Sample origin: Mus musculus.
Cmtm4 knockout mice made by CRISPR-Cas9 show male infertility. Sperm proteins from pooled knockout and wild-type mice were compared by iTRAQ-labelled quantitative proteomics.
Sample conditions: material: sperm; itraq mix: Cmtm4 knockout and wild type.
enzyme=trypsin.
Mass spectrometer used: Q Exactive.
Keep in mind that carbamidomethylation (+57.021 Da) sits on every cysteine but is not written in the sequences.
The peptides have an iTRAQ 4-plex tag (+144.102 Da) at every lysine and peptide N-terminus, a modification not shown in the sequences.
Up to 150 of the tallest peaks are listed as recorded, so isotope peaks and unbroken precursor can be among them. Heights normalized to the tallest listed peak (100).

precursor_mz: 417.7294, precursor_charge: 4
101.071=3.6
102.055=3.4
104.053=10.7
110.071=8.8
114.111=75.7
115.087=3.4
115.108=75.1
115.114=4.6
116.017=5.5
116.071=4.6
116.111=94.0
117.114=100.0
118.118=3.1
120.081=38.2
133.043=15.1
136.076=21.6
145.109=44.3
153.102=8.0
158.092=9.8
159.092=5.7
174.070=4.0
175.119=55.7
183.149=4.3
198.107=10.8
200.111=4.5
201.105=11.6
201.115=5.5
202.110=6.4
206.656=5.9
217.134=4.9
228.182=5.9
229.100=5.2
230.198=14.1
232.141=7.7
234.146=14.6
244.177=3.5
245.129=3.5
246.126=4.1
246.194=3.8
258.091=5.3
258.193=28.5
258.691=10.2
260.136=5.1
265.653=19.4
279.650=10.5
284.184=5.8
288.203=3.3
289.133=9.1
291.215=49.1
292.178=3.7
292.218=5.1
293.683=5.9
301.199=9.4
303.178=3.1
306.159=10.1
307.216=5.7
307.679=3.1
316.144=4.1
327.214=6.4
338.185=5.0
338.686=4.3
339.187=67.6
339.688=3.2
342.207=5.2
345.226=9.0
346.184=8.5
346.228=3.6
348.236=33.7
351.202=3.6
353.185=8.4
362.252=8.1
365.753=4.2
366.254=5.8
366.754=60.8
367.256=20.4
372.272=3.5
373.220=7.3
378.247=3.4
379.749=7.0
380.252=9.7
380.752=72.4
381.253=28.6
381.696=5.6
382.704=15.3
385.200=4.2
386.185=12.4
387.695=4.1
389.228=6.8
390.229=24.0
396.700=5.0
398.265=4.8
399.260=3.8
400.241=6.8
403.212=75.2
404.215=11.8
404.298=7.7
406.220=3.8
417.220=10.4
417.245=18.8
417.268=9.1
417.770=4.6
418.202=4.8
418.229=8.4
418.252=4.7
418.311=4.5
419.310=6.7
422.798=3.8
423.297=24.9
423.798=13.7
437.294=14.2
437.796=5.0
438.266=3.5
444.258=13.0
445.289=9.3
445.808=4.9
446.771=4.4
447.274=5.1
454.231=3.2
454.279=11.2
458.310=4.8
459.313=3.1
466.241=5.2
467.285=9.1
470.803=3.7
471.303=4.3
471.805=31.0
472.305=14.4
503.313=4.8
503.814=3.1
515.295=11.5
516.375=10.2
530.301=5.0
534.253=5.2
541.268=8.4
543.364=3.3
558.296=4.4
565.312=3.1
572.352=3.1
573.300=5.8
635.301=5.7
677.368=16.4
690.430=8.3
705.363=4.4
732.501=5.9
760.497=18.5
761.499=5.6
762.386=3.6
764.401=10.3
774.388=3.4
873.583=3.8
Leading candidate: VKPFICTMPMR (prob. 99%)
Calculated monoisotopic mass: 1666.8965 Da; Mass error: -4.8 ppm; Share of listed intensity explained: 44%; Cleavages seen: 10 of 10; Organism: Mus musculus
Fragment assignments: reporter ion = 117.11, reporter ion = 116.11, reporter ion = 114.11, y3 = 403.21, reporter ion = 115.11, b4++ = 380.75, y1 = 175.12, whole tag = 145.11, F immonium = 120.08, b4++ isotope = 381.25, b4 = 760.50, C(cam) immonium = 133.04, b5++ = 437.29, y3-NH3 = 386.19, y3 isotope = 404.22, M immonium = 104.05, b2++ = 258.69, b2 = 516.38, y2 = 306.16, y1-NH3 = 158.09, y2-NH3 = 289.13, a4 = 732.50, b3++ = 307.22, y5 = 635.30, b4 isotope = 761.50, y4 = 534.25, b5++ isotope = 437.80, reporter ion = 115.11, y3-H2O = 385.20, b5 = 873.58, b1 = 244.18, reporter ion isotope = 118.12